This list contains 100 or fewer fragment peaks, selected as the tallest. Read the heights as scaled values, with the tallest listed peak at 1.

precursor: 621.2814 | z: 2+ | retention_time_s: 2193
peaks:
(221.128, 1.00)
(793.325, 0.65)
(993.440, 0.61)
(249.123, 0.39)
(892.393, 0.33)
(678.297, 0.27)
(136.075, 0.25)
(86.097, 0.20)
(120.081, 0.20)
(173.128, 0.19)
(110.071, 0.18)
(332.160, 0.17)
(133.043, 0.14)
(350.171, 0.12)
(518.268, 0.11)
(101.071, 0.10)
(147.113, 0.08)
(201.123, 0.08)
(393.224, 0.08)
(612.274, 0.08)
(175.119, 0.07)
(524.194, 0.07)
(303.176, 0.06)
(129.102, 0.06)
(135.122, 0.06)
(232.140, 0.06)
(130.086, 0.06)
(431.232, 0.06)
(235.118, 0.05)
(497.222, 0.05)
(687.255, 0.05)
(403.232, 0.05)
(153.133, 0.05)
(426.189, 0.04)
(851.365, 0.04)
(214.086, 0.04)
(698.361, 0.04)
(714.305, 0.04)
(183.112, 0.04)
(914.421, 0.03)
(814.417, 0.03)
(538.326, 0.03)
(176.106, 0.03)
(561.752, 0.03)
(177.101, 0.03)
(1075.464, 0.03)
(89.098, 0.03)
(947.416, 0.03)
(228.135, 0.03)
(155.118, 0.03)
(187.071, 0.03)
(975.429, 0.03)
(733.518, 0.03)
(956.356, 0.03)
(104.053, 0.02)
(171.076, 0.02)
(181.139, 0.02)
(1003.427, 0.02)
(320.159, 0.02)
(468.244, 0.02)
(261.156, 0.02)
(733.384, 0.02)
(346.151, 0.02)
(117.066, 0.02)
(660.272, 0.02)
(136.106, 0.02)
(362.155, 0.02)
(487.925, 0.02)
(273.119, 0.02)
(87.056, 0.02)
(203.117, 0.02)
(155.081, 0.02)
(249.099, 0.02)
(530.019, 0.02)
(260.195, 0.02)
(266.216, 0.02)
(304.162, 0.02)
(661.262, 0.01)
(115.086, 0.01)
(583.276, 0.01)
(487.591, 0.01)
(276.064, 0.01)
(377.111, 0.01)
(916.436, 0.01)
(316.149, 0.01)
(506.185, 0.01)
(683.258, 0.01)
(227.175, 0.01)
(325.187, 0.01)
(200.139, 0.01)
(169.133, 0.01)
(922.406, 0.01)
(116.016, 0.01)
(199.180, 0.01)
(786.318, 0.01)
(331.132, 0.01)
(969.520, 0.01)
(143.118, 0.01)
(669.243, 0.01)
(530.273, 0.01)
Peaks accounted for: 175.119 -> y1+ +R | 232.140 -> y2+ +G | 303.176 -> y3+ +A | 431.232 -> y4+ +Q | 518.268 -> y5+ +S | 678.297 -> y6+ +C(+57.02) | 793.325 -> y7+ +D | 892.393 -> y8+ +V | 993.440 -> y9+ +T | 497.222 -> y9++ | 249.123 -> b2+ +TF | 350.171 -> b3+ +T | 975.429 -> y9-H2O+ | 561.752 -> y10-H2O++ | 332.160 -> b3-H2O+ | 221.128 -> a2+ | 612.274 -> prec-H2O++ | 173.128 -> internal-TV-CO | 183.112 -> internal-TV-H2O | 201.123 -> internal-TV | 276.064 -> internal-DC(+57.02) | 316.149 -> internal-TVD | 101.071 -> imm. Q | 120.081 -> imm. F | 133.043 -> imm. C(cam)
Likeliest peptide: TFTVDC(+57.02)SQAGR
Probability correct: 0.99
Mods: carbamidomethylation on C6
Elemental formula: C50H80N16O19S
Calculated mass: 1240.5506 Da
Source protein: Filamin-C (FLNC, Q14315)
Location: 1464-1474
Organism: Homo sapiens
Measured neutral mass: 1240.548 Da
Order taken from the database: T1-F2

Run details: The material is from Homo sapiens. The experiment used HCD for fragmentation.